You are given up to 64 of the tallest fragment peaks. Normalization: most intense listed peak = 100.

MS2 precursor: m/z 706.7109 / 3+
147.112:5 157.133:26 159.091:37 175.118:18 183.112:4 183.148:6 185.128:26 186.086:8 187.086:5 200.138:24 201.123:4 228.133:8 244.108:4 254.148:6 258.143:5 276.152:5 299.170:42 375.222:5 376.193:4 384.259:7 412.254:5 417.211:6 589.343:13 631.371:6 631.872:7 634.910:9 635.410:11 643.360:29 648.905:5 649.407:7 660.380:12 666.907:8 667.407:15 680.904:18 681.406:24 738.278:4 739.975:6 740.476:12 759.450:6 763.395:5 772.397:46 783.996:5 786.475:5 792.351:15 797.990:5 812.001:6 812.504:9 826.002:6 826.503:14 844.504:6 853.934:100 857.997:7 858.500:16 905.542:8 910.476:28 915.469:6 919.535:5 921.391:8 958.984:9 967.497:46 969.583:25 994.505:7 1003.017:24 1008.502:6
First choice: LANLYEEC[+57.0215]RPLVAPVFAR 0.99
PTMs: carbamidomethylation on C8
Backbone bonds with an ion: 11 of 17
Protein match: AP-2 complex subunit alpha (AP1alpha, B7FY75)
Protein positions: 606-623
Species: Phaeodactylum tricornutum
Precursor neutral mass: 2117.111 Da
Marked peaks:
157.13  a2
175.12  y1
185.13  b2
186.09  internal AN
200.14  internal NL-CO
228.13  internal NL
299.17  b3
376.19  y3-NH3
384.26  a4
412.25  b4
589.34  y5
643.36  y11 2+
660.38  y6
759.45  y7
763.40  y13-H2O 2+
772.40  y13 2+
853.93  y14 2+
910.48  y15 2+
958.98  y16-NH3 2+
967.50  y16 2+
969.58  y9
994.51  y17-NH3 2+
1003.02  y17 2+

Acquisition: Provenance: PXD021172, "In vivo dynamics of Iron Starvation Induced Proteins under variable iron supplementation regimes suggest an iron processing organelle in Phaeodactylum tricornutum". Species sampled: Phaeodactylum tricornutum. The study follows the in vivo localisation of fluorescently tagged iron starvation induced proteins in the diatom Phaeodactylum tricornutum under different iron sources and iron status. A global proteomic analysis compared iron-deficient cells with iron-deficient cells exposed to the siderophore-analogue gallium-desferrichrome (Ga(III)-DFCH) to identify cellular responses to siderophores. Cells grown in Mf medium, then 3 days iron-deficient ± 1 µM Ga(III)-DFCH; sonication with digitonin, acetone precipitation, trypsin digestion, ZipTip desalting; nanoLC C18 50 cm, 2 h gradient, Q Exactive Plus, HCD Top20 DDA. Recorded for this sample: material: cells. Peptides were produced with trypsin as the protease. Acquisition instrument: Q Exactive Plus.